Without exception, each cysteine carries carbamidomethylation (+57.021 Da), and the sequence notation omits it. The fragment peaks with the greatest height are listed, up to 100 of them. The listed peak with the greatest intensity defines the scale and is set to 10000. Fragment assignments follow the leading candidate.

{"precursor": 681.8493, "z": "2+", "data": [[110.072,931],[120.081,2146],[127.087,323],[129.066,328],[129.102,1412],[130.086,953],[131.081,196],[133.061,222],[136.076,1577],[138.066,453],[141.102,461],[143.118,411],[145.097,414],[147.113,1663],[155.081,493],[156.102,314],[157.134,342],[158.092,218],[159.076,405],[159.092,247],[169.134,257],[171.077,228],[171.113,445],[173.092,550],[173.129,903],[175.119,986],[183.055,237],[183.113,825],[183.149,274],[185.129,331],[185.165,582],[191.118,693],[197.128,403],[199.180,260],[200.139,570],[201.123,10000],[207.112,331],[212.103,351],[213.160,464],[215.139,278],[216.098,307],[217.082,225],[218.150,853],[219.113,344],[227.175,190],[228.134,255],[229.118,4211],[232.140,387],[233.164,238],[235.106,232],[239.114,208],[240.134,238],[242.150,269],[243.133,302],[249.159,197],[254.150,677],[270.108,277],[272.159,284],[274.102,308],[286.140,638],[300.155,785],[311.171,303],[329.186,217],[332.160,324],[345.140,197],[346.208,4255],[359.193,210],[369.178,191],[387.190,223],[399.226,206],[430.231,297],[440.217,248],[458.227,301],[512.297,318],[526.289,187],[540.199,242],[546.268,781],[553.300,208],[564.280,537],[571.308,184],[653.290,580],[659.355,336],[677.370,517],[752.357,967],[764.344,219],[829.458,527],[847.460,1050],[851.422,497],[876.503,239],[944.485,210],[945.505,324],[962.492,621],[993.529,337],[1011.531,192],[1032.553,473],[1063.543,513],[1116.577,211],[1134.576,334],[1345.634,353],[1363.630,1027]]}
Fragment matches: internal GA = 129.066, y1-H2O = 129.102, y1-NH3 = 130.086, internal GL-CO = 143.118, internal AT-CO = 145.097, y1 = 147.113, internal AT-H2O = 155.081, internal IA-CO = 157.134, imm W = 159.092, internal GL = 171.113, internal AT = 173.092, internal IA = 185.129, internal LL-CO = 199.180, y2-H2O = 200.139, a2 = 201.123, internal TD = 217.082, y2 = 218.150, internal LL = 227.175, b2 = 229.118, a3 = 272.159, internal TDG = 274.102, internal DGL = 286.140, b3 = 300.155, y4-NH3 = 329.186, internal LW(+31.99) = 332.160, internal ATDG = 345.140, y4 = 346.208, internal TDGL = 387.190, internal DGLL = 399.226, y5 = 564.280, y6 = 677.370, y8 = 847.460, y9-H2O = 944.485, y9 = 962.492, y10 = 1063.543, y11-H2O = 1116.577, y11 = 1134.576
Proposed peptide: DIATDGLLW(+31.99)GAAK [90%]
PTMs: dioxidation on W9
Precursor mass error: +1.0 ppm
From protein: Probable elongation factor 1-delta isoform X1 (LOC118279562, A0A2H1WYK3)
Position in protein: 205-217
Species: Spodoptera frugiperda
Observed mass: 1361.684 Da
Residues whose order the peaks leave open: D1-I2, G6-L7, G10-A11

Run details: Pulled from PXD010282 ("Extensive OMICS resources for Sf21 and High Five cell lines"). Organisms in this study: Spodoptera frugiperda and Trichoplusia ni. Recorded for this sample: strain: Sf21; material: cells; extract: tryptic peptides, high pH reversed-phase prefractionated; method: MaxQuant Andromeda peak list, HCD FTMS. Enzyme: trypsin. The software merged each recognised isotope cluster into one peak at charge 1.